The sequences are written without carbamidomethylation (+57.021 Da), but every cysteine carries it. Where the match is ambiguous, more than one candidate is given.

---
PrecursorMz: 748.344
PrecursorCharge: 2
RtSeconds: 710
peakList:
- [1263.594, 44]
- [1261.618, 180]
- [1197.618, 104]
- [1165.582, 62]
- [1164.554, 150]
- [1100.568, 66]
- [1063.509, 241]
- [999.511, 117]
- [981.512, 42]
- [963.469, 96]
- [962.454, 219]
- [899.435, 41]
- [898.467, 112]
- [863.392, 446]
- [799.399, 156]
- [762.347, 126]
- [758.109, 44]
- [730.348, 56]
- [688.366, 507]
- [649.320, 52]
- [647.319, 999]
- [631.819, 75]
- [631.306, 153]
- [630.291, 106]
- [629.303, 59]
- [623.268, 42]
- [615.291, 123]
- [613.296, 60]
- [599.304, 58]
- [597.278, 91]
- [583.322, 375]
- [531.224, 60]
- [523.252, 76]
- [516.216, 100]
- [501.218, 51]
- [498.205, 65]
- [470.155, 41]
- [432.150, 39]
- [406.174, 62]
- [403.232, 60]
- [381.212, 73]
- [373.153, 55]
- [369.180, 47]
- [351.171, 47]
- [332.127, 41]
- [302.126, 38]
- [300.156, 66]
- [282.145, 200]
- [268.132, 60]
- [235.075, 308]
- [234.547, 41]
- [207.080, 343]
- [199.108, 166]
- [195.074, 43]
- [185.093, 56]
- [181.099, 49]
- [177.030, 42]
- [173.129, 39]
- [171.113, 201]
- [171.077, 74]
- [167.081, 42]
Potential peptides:
1) M(+15.99)SPTTVTDPM(+15.99)QQK (prob. 99%)
Theoretical neutral mass: 1494.6694 Da; Matched intensity: 71%; Bonds covered: 8 of 12; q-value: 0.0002; Source protein: Membrane protein insertase YidC (yidC, P65625); Position in protein: 481-493; Species: Escherichia coli
Ion assignments: 647.319 y5, 863.392 y7, 583.322 y5-CH4SO, 207.080 a2, 235.075 b2, 1063.509 y9, 962.454 y8, 171.113 PT-CO internal, 282.145 PTT-H2O internal, 1261.618 y11, 199.108 PT internal, 799.399 y7-CH4SO, 631.306 y11++, 1164.554 y10, 762.347 y6, 999.511 y9-CH4SO, 898.467 y8-CH4SO, 630.291 y5-NH3, 1197.618 y11-CH4SO, 516.216 b5-H2O, 523.252 y9-H2O++, 171.077 b2-CH4SO, 300.156 PTT internal, 403.232 y3, 185.093 SP internal, 373.153 PM(+15.99)Q internal, 181.099 PT-H2O internal, 369.180 b4-CH4SO, 167.081 SP-H2O internal, 332.127 b3

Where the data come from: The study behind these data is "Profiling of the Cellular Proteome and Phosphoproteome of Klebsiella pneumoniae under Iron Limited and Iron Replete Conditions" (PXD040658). Sample: Escherichia coli. Sample conditions: strain: ATCC 700721; material: cells; treatment: iron replete (10 µM FeSO4); medium: M9 minimal medium; extract: phosphopeptide enrichment (TiO2). Digestion enzyme: trypsin. The instrument was Orbitrap Exploris 240, and the fragmentation method was HCD.